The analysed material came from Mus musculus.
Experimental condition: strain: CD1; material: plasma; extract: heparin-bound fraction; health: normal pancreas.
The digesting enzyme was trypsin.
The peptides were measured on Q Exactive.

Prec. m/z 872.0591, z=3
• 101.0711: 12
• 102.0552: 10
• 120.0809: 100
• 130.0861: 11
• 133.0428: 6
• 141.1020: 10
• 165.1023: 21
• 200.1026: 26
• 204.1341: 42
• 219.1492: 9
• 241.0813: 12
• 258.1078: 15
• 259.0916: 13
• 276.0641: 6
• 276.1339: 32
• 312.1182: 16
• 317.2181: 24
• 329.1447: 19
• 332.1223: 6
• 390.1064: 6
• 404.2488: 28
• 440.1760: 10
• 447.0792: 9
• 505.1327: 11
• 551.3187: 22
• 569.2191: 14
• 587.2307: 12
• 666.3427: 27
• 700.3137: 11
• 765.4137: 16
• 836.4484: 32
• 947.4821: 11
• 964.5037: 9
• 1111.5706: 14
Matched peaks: nothing assigned
Candidate: unidentified